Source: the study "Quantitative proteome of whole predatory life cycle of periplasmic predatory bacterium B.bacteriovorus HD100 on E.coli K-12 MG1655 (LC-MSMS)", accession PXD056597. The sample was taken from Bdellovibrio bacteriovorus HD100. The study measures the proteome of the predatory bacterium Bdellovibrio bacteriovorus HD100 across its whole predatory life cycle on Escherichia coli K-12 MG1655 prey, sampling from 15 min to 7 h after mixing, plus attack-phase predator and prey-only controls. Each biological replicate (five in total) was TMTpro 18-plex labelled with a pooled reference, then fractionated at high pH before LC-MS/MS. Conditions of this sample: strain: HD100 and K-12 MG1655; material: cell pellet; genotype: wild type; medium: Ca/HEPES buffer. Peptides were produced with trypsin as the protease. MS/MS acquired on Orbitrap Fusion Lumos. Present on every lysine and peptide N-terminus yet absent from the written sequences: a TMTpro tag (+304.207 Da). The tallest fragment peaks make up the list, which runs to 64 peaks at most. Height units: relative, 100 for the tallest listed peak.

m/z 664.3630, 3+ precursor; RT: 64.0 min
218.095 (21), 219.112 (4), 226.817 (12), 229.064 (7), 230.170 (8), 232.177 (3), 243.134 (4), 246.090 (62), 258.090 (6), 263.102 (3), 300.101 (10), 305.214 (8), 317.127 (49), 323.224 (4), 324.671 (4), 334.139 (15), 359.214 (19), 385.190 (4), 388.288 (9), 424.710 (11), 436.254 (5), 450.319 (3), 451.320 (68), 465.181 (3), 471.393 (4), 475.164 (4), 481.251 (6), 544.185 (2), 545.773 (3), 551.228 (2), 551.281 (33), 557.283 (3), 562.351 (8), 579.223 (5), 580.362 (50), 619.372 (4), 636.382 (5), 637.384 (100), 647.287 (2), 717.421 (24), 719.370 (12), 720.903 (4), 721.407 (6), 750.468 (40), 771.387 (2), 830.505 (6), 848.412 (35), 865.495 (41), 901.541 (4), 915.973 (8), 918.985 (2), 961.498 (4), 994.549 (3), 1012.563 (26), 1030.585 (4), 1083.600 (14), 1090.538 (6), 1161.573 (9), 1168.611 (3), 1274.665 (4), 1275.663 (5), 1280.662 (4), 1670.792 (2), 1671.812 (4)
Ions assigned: whole tag = 305.214; y3²⁺ = 359.214; b1 = 436.254; y1 = 451.320; b2 = 551.281; y2-H2O = 562.351; y2 = 580.362; y3 = 717.421; b4 = 719.370; y10²⁺ = 720.903; y10²⁺ iso1 = 721.407; y4 = 830.505; b5 = 848.412; y5 = 901.541; b6 = 961.498; y6 = 1030.585; b7 = 1090.538; b8 = 1161.573; b9 = 1274.665; b9 iso1 = 1275.663
First choice: MDPAEIEALHEK [0.99]
Modifications: only the fixed ones
Molecular formula: C75[13C]14H145N17[15N]4O27S
Calculated monoisotopic mass: 1990.0691 Da
Mass error: -0.9 ppm
Bond coverage: 10 of 11
Measured neutral mass: 1990.067 Da
Stretches of unproven order: P3-A4